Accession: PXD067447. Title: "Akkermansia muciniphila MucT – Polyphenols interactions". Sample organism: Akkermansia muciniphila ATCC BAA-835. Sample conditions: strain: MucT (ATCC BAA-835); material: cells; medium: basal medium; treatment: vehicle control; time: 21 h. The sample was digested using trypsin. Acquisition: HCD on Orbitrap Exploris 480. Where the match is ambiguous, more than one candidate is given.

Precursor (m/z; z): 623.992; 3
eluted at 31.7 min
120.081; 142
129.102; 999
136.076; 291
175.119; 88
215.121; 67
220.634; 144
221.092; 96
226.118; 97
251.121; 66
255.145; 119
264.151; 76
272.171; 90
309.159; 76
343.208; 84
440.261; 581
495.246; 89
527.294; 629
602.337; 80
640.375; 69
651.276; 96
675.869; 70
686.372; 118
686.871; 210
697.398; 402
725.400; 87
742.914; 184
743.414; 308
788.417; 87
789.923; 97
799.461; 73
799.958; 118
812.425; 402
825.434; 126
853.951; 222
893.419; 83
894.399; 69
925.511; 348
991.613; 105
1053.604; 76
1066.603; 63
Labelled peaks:
175.119	y1 +R
1066.603	y9
602.337	y10 2+ +H
675.869	y11 2+ +F
725.400	y12 2+ +V
789.923	y13 2+ +E
825.434	y14 2+ +A
853.951	y15 2+ +G
221.092	b2 +YG
120.081	Imm-F
136.076	Imm-Y
Candidate: YGAEVFHALKDVLHDR
Posterior probability: 99%
Monoisotopic mass: 1868.9533 Da | Matched intensity: 19% | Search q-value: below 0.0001 | Precursor neutral mass: 1868.954 Da | Residues the ladder does not order: A8-D15
Likely co-fragmented peptide: KMFEDNKLLGNFKLDGISPAPR [z=4] - y2 272.171, y3 343.208, y4 440.261, y5 527.294, y6 640.375, b5 651.276, y7 697.398, y8 812.425, b7 893.419, y9 925.511, y10 1053.604